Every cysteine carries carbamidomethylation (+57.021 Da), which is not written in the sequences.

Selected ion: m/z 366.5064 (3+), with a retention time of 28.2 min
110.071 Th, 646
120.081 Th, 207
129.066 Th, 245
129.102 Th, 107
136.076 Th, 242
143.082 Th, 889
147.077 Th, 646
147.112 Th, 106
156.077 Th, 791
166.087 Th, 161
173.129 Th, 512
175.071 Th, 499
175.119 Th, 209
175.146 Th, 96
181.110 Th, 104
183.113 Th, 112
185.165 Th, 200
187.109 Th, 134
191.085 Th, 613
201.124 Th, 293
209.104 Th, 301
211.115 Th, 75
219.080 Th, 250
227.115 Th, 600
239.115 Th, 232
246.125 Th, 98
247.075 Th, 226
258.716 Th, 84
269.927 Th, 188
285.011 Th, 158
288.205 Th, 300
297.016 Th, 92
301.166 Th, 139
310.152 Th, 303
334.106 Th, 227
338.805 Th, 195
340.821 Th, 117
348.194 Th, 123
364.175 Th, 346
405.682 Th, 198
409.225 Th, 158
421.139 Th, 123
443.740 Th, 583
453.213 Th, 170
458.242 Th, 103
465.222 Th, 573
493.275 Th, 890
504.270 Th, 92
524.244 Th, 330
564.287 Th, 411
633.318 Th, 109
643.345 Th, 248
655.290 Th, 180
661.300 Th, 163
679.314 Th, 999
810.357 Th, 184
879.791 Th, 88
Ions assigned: y1 156.077, y2 227.115, y3 364.175, y4 465.222, y5 564.287, y6 679.314, y7 810.357, y7++ 405.682, b2 201.124, y2-H2O 209.104, y6-H2O 661.300, b2-H2O 183.113, a2 173.129, internal THA 310.152, internal SMD 334.106, internal SSMD 421.139, internal DVTH 453.213, imm(H) 110.071
Call: LSSMDVTHAH
Chance of being right: 0.99
Error: +0.2 ppm; Bonds covered: 8 of 9; Organism: Homo sapiens; Observed mass: 1096.497 Da

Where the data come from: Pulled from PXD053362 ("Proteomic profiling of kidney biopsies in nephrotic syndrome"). This sample is of Homo sapiens origin. Sample conditions: material: laser-microdissected kidney biopsy tissue (FFPE); clinical group: idiopathic nephrotic syndrome. The digesting enzyme was trypsin. How were the spectra acquired? On Orbitrap Exploris 480, using HCD.